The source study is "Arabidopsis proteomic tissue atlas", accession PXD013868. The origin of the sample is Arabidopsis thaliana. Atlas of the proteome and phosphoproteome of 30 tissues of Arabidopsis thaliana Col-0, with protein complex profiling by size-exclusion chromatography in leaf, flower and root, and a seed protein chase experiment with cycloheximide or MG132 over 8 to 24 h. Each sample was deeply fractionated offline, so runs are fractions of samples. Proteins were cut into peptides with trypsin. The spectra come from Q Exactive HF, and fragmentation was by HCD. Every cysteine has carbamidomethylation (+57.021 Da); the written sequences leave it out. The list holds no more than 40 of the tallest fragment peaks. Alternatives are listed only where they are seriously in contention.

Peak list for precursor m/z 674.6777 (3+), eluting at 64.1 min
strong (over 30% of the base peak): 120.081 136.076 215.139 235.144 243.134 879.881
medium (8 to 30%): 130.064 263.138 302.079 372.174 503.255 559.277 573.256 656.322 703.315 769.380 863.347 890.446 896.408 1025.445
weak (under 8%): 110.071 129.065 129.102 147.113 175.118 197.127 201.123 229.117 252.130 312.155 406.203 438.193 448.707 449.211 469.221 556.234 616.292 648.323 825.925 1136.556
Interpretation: LEELSSQVTELHHSIN(+0.98)GK
Posterior probability: 50%
Observed mass: 2021.011 Da
Ion assignments:
ion	m/z
imm. H	110.071
y1-H2O	129.102
y1	147.113
a2	215.139
b2	243.134
b3	372.174
y14 2+	769.380
y15 2+	825.925
y16 2+	890.446
y10	1136.556